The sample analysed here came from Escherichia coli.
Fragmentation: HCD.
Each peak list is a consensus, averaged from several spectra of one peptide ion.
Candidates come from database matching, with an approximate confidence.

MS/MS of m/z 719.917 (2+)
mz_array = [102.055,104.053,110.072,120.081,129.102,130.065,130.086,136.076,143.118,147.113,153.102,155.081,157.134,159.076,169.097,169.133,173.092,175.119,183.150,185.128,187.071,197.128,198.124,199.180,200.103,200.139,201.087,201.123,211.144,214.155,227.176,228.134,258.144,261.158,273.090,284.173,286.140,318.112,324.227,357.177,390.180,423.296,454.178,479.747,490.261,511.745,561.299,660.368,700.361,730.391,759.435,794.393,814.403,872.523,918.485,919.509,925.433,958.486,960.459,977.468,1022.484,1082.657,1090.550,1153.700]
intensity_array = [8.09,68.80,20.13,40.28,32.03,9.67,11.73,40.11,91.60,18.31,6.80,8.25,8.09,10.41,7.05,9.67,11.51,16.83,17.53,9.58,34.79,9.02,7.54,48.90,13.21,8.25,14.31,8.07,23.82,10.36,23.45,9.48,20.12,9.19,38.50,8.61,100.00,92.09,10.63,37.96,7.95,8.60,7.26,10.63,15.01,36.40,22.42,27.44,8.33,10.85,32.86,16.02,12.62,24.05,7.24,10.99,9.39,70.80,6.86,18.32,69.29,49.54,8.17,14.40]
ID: (+57.02)-LDAPLIVVATQGGK (95%) / LD(+57.02)APLIVVATQGGK (5%)
Too few site-determining ions to place the modification firmly.
Modifications: carbamidomethylation on the N-terminus
Chemical formula: C64H111N17O20
Calculated monoisotopic mass: 1437.8191 Da
Intensity explained: 36%
Bond coverage: 9 of 13
Protein match: Pyruvate kinase I (pykF, P0AD61)
Protein positions: 369-382
Fragment matches, taking the likeliest candidate: {"y1-H2O": 129.102, "y1-NH3": 130.086, "a1": 143.118, "y1": 147.113, "a2": 258.144, "y3": 261.158, "b2": 286.140, "internal-PLI": 324.227, "b3": 357.177, "internal-PLIV": 423.296, "y5": 490.261, "y6": 561.299, "y7": 660.368, "y8": 759.435, "y9": 872.523, "y11": 1082.657, "y12": 1153.700}